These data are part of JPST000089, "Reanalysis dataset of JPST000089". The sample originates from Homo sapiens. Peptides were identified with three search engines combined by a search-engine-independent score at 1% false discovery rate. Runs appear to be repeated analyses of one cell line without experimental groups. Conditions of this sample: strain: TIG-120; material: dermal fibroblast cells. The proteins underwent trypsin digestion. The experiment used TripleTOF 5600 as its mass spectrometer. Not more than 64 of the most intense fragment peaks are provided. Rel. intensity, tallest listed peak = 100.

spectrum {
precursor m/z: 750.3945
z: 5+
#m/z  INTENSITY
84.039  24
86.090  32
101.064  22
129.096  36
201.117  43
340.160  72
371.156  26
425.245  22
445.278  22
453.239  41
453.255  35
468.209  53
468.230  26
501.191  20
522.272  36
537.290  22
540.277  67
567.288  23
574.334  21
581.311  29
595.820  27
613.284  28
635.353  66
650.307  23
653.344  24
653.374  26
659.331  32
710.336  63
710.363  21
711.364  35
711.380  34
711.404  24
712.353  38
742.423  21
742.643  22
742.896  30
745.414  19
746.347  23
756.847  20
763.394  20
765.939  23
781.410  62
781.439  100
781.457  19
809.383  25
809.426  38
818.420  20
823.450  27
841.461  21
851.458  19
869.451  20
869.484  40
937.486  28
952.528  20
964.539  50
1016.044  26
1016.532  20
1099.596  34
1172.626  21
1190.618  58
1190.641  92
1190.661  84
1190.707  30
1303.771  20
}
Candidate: TTHLSIQPPSADLEVQAGQEDVKLPEGPVHEGAGLK
How sure: 0.90
Could also be: -
Modifications: none | Mass error: +6.6 ppm | Matched intensity: 35% | Bond coverage: 12 of 35 | From protein: Protein AHNAK2 (AHNAK2, Q8IVF2) | Position in protein: 4343-4378 | Precursor neutral mass: 3746.936 Da
Assigned peaks:
445.278: y5
711.380: y7
964.539: y10
1190.618: y12
595.820: y12 2+
765.939: y15 2+
823.450: y16 2+
1016.044: y20 2+
340.160: b3
453.239: b4
540.277: b5
653.374: b6
781.410: b7
1172.626: y12-H2O
522.272: b5-H2O
635.353: b6-H2O
371.156: PSAD internal
468.209: PPSAD internal
613.284: PSADLE internal